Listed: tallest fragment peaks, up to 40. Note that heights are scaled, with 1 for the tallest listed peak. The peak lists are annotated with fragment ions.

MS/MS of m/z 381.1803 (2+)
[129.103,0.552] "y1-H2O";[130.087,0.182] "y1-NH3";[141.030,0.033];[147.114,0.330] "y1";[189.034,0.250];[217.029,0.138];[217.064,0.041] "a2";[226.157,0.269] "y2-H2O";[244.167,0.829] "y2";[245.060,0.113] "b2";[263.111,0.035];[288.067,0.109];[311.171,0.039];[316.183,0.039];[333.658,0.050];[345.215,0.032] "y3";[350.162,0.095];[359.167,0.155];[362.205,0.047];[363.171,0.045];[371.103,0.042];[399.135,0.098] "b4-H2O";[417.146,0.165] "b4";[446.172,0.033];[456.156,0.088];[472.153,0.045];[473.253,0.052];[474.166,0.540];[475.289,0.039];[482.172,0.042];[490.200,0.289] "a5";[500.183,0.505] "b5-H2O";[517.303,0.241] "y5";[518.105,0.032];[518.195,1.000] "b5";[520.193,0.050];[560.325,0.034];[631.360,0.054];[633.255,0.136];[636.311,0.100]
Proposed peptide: M(ox)D(-h2o)ATTPK (90%)
Backbone bonds with an ion: 4 of 6
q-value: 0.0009
Precursor neutral mass: 760.346 Da
Order taken from the database: M1-D2, A3-T4

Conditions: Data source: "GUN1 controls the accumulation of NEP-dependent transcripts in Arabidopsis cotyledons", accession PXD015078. Taxon: Arabidopsis thaliana. Sample conditions: strain: Col-0; genotype: wild type; material: seedlings (cotyledons); treatment: lincomycin; time: 6 days after sowing; extract: soluble protein fraction. The protease here was trypsin. These spectra were measured on Q Exactive.